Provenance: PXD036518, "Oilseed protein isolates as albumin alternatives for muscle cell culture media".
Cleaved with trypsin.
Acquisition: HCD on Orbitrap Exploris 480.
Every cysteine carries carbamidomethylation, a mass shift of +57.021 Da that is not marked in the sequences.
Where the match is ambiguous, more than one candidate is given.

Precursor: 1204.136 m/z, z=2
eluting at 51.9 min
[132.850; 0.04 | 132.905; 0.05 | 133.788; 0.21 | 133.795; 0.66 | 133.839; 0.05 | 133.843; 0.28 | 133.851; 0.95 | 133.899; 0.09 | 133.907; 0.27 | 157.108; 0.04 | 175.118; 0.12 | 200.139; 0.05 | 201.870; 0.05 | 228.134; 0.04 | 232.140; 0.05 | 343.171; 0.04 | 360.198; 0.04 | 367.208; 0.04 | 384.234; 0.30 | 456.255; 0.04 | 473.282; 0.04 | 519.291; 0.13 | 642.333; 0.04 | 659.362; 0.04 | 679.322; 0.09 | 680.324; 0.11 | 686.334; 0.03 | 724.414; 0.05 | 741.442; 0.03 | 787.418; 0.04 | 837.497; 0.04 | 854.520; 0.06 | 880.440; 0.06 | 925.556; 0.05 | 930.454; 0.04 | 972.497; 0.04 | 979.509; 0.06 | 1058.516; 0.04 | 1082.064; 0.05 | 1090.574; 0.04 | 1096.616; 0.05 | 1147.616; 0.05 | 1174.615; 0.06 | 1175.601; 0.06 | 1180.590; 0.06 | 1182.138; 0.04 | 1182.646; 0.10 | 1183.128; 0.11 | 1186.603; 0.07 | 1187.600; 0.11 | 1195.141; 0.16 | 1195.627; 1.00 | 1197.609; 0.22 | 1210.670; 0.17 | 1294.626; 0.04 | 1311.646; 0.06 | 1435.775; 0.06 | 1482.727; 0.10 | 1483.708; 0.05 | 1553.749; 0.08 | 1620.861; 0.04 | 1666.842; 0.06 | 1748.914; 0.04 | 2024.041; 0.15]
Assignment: NLRPFLLAGNNPQGQQWLQGR (0.50); alternatively NLRPFLIAGNNPQGQQWLQGR (0.50)
Precursor neutral mass: 2406.257 Da
Fragment matches for the first candidate:
[132.850; 0.04 n/a | 132.905; 0.05 n/a | 133.788; 0.21 n/a | 133.795; 0.66 n/a | 133.839; 0.05 n/a | 133.843; 0.28 n/a | 133.851; 0.95 n/a | 133.899; 0.09 n/a | 133.907; 0.27 n/a | 157.108; 0.04 y1-H2O+ | 175.118; 0.12 y1+ | 200.139; 0.05 a2+ | 201.870; 0.05 n/a | 228.134; 0.04 b2+ | 232.140; 0.05 y2+ | 343.171; 0.04 y3-NH3+ | 360.198; 0.04 y3+ | 367.208; 0.04 b3-NH3+ | 384.234; 0.30 b3+ | 456.255; 0.04 y4-NH3+ | 473.282; 0.04 y4+ | 519.291; 0.13 n/a | 642.333; 0.04 y5-NH3+ | 659.362; 0.04 y5+ | 679.322; 0.09 n/a | 680.324; 0.11 n/a | 686.334; 0.03 n/a | 724.414; 0.05 b6-NH3+ | 741.442; 0.03 b6+ | 787.418; 0.04 y6+ | 837.497; 0.04 b7-NH3+ | 854.520; 0.06 b7+ | 880.440; 0.06 n/a | 925.556; 0.05 b8+ | 930.454; 0.04 n/a | 972.497; 0.04 y8+ | 979.509; 0.06 n/a | 1058.516; 0.04 n/a | 1082.064; 0.05 y19-NH3++ | 1090.574; 0.04 y19++ | 1096.616; 0.05 b10+ | 1147.616; 0.05 n/a | 1174.615; 0.06 n/a | 1175.601; 0.06 n/a | 1180.590; 0.06 y10-NH3+ | 1182.138; 0.04 n/a | 1182.646; 0.10 n/a | 1183.128; 0.11 n/a | 1186.603; 0.07 n/a | 1187.600; 0.11 n/a | 1195.141; 0.16 precursor-H2O++ | 1195.627; 1.00 precursor-NH3++ | 1197.609; 0.22 y10+ | 1210.670; 0.17 b11+ | 1294.626; 0.04 y11-NH3+ | 1311.646; 0.06 y11+ | 1435.775; 0.06 b13+ | 1482.727; 0.10 y13+ | 1483.708; 0.05 n/a | 1553.749; 0.08 y14+ | 1620.861; 0.04 b15+ | 1666.842; 0.06 y15+ | 1748.914; 0.04 b16+ | 2024.041; 0.15 y18+]